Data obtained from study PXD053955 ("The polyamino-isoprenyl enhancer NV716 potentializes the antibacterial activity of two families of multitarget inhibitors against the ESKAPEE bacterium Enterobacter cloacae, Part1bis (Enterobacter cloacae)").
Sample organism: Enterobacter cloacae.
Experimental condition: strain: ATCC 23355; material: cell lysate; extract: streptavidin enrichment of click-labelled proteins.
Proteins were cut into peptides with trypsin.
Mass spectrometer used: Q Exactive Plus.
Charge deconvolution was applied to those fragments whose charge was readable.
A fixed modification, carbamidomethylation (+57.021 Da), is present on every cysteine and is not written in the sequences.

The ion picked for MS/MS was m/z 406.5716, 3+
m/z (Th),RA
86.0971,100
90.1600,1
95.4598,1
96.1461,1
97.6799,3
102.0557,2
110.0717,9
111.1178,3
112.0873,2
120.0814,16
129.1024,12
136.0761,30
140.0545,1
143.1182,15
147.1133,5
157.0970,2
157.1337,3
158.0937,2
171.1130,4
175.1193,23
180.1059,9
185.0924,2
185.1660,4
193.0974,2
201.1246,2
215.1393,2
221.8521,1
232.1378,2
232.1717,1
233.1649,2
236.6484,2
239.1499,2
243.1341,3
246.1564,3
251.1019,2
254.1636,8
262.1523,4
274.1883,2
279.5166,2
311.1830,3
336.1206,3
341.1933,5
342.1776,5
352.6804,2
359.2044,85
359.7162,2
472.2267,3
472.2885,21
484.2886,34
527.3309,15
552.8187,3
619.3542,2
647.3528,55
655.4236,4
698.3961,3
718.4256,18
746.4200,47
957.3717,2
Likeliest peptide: VRLDYVIPSR
Estimated confidence: 99%
Competing matches: -
Molecular formula: C55H92N16O15; Monoisotopic mass: 1216.6928 Da; Bonds covered: 6 of 9; Observed mass: 1216.693 Da; Order not shown by the fragments: V1-D4
Peak annotations:
86.0971,immonium L/I
112.0873,immonium R-NH3
136.0761,immonium Y
157.0970,int. PS-CO
158.0937,y1-NH3
175.1193,y1
180.1059,y3²⁺
185.0924,int. PS
236.6484,y4²⁺
239.1499,b2-NH3
262.1523,y2
341.1933,y3-H2O
342.1776,y3-NH3
359.2044,y3
472.2885,y4
484.2886,b4
619.3542,a5
647.3528,b5
718.4256,a6
746.4200,b6